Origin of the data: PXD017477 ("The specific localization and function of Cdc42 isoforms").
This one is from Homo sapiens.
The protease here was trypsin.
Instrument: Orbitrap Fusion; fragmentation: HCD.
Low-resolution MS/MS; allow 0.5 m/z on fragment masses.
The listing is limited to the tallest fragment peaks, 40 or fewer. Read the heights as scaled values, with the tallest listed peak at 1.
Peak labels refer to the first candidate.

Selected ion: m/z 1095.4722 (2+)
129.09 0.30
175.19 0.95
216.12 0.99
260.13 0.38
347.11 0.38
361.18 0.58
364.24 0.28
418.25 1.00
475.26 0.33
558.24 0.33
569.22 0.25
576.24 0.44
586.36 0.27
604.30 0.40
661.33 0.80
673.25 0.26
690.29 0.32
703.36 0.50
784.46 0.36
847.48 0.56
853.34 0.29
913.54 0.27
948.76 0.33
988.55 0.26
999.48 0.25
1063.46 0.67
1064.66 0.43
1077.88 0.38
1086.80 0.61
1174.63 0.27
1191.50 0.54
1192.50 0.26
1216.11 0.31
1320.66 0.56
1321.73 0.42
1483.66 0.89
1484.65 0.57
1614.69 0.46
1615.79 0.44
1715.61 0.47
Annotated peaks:
m/z 175.19: y1
m/z 418.25: y3
m/z 604.30: y4
m/z 661.33: y5
m/z 847.48: y6
m/z 1063.46: y8
m/z 1191.50: y9
m/z 1320.66: y10
m/z 1483.66: y11
m/z 1614.69: y12
m/z 1715.61: y13
m/z 216.12: b2
m/z 347.11: b3
m/z 475.26: b4
m/z 576.24: b5
m/z 999.48: b8
m/z 586.36: y4-H2O
m/z 1174.63: y9-NH3
m/z 913.54: y14-H2O²⁺
m/z 558.24: b5-H2O
m/z 690.29: b6-NH3
m/z 853.34: b7-NH3
m/z 1086.80: precursor-H2O²⁺
m/z 1192.50: y9 M+1
m/z 1321.73: y10 M+1
m/z 1484.65: y11 M+1
m/z 1615.79: y12 M+1
Best hit: TNMQTMYEQSEWGWKDR
Chance of being right: 0.99
Modified residues: none
Molecular formula: C94H136N26O31S2
Bond coverage: 13 of 16
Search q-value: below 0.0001
Protein's organism: Homo sapiens
Precursor neutral mass: 2188.930 Da
Order taken from the database: T1-N2, S10-E11, K15-D16